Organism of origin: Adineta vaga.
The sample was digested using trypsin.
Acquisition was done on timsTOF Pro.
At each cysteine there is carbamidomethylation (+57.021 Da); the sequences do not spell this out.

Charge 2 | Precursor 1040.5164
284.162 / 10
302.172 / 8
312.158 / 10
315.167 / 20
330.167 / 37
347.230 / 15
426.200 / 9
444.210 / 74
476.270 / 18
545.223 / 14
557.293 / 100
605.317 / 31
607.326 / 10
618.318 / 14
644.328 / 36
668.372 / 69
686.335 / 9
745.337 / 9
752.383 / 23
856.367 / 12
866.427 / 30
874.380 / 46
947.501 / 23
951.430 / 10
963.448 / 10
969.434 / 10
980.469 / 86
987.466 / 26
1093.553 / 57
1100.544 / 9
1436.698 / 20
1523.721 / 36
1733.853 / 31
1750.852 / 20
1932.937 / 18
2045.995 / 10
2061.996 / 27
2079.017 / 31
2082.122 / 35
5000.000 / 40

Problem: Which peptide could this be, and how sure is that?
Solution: (+42.01)-SSINLSDDLLNNFEESIK
Reliability: confident

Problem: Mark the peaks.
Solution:
347.230: y3 +SIK
476.270: y4 +E
605.317: y5 +E
752.383: y6 +F
866.427: y7 +N
980.469: y8 +N
1093.553: y9 +L
1436.698: y12 +DDL
1523.721: y13 +S
1750.852: y15 +NL
330.167: b3 +(+42.01)-SSI
444.210: b4 +N
557.293: b5 +L
644.328: b6 +S
874.380: b8 +DD
987.466: b9 +L
1100.544: b10 +L
963.448: y8-NH3
312.158: b3-H2O
426.200: b4-H2O
856.367: b8-H2O
302.172: a3
315.167: int(SIN)

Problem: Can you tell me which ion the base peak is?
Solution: m/z 557.293 is b5: the first 5 residues (SSINL), charge 1+.

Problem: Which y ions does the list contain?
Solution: y3, y4, y5, y6, y7, y8, y9, y12, y13 and y15.

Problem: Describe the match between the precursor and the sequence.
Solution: Theoretical m/z = 1040.5077, thus error = +8.4 ppm.

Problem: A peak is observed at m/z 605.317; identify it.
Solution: It is y5 at m/z 605.317: the last 5 residues (EESIK), charge 1+.